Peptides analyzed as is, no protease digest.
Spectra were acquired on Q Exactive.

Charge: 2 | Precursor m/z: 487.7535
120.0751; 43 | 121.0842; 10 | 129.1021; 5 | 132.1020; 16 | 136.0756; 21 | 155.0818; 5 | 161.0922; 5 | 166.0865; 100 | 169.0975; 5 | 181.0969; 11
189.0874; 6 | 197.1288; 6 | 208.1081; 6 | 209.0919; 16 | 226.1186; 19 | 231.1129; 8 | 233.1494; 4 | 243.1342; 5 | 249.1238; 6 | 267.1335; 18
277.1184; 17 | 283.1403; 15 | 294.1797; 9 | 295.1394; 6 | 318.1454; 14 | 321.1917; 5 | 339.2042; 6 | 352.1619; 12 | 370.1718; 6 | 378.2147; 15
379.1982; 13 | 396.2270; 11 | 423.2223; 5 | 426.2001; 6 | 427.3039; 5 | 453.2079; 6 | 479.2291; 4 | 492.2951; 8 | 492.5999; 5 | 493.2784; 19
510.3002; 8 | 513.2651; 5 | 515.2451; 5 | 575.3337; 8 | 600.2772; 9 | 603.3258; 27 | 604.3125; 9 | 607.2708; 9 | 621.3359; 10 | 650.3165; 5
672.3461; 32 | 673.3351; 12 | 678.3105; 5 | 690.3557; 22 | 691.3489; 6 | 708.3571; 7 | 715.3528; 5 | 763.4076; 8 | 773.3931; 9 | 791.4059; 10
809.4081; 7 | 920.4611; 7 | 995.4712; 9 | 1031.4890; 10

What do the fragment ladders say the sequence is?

The precursor ion (m/z 487.7535, charge 2+) has a neutral mass of 973.492 Da.

b series from the N-terminal end, starting value H+ (1.007):
b2 226.1186: +225.1113 = a gap that may be P + Q (this step gives no order)
b3 339.2042: +113.0856 = L/I
b4 396.2270: +57.0228 = G
b5 493.2784: +97.0514 = P
b6 621.3359: +128.0575 = Q
b7 708.3571: +87.0212 = S
b8 809.4081: +101.0510 = T
From the final b ion to the whole peptide (MH+ minus water): 147.08 = F

Together the steps give <gap 225.1113>LGPQSTF, with each open stretch written as its mass. Read L as L or I.

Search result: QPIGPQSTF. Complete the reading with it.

225.1113: QP, 225.111 by calculation
Its calculated mass is 973.487 Da, and the precursor gives 973.492.

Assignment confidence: almost certain
Fragment assignments: 155.0818 = int GP, 161.0922 = int ST-CO, 166.0865 = y1, 189.0874 = int ST, 208.1081 = b2-H2O, 209.0919 = b2-NH3, 226.1186 = b2, 249.1238 = y2-H2O, 267.1335 = y2, 283.1403 = int GPQ, 321.1917 = b3-H2O, 339.2042 = b3, 370.1718 = int GPQS, 378.2147 = b4-H2O, 379.1982 = b4-NH3, 396.2270 = b4, 493.2784 = b5, 603.3258 = b6-H2O, 604.3125 = b6-NH3, 621.3359 = b6, 690.3557 = b7-H2O, 691.3489 = b7-NH3, 708.3571 = b7, 791.4059 = b8-H2O, 809.4081 = b8